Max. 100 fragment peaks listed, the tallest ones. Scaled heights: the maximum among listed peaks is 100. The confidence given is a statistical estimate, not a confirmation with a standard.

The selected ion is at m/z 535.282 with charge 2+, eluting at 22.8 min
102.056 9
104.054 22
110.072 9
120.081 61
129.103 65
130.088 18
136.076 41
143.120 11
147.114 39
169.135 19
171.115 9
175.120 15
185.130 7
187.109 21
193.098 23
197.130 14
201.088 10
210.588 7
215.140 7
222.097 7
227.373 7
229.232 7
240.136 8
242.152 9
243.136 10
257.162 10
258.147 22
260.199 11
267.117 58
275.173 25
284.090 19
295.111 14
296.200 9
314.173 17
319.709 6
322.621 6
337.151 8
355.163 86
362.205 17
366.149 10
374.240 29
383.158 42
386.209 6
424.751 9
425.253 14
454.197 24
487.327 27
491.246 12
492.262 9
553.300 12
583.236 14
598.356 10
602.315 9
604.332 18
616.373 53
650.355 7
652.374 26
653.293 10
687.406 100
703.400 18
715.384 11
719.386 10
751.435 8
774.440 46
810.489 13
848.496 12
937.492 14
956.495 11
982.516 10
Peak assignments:
147.114,y1
275.173,y2
374.240,y3
487.327,y4
616.373,y5
687.406,y6
284.090,b3
383.158,b4
454.197,b5
583.236,b6
129.103,y1-H2O
130.088,y1-NH3
257.162,y2-H2O
258.147,y2-NH3
598.356,y5-H2O
355.163,a4
314.173,internal AEI
102.056,Imm-E
Likeliest peptide: [-17.0265]-QGDVAEIVQK
Match probability: 99%
Modified residues: cyclisation to pyroglutamate on the N-terminus | Monoisotopic mass: 1068.5451 Da | Bonds covered: 7 of 9 | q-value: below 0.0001 | Source protein: NADH:ubiquinone reductase (H+-translocating) (DEACI_0615, A0A8S0WF70) | Observed mass: 1068.549 Da
Probably co-isolated: MYAVIETGGK (2+), giving b2 295.111, y4 362.205, b3 366.149, y5 491.246, y6 604.332, y7 703.400, y8 774.440

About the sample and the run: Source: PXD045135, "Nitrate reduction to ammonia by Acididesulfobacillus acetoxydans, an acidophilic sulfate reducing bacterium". The sample was prepared from Acididesulfobacillus acetoxydans. Conditions of this sample: strain: DSM 29876; material: cells; medium: anoxic basal medium with glycerol and yeast extract; time: mid-exponential phase; treatment: nitrate as electron acceptor (20 mM nitrate). Proteolytic enzyme: trypsin. The measurements used Orbitrap Exploris 480 as the mass spectrometer and HCD for fragmentation.